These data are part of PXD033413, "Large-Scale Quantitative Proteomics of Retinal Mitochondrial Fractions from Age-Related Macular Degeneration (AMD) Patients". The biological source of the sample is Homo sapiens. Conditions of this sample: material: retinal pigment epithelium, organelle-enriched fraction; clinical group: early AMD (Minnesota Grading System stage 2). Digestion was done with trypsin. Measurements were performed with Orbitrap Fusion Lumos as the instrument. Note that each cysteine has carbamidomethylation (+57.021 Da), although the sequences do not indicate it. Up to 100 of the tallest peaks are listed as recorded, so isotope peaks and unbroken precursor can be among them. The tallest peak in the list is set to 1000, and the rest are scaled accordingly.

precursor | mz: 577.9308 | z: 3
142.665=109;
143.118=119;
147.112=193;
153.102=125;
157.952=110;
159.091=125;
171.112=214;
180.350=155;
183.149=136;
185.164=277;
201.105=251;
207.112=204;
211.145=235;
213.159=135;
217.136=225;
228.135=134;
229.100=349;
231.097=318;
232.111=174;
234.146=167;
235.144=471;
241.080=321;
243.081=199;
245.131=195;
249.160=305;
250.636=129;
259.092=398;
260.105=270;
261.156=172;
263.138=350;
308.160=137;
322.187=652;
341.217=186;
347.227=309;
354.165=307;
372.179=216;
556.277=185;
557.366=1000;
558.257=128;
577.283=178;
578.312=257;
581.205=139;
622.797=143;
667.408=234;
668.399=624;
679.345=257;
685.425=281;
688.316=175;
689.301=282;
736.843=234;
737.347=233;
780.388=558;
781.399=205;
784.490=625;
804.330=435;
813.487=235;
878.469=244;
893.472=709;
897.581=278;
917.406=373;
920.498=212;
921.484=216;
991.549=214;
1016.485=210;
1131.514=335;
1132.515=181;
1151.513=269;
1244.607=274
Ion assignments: 322.187 (y2), 689.301 (y5), 804.330 (y6), 917.406 (y7), 1016.485 (y8), 1131.514 (y9), 1244.607 (y10), 622.797 (y10++), 688.316 (y11++), 736.843 (y12++), 260.105 (b2), 232.111 (a2), 556.277 (internal PMIDV), 737.347 (y12++ isotope), 1132.515 (y9 isotope)
Candidate peptides: {"VCPMIDVIDHDDFR": 0.99}
Modified residues: only the fixed ones
Molecular formula: C74H114N20O24S2
Precursor mass error: -2.9 ppm
Share of listed intensity explained: 23%
Backbone bonds with an ion: 9 of 13
Cleavage: one end was not made by the enzyme
Residues whose order the peaks leave open: V1-C2, H10-D12, F13-R14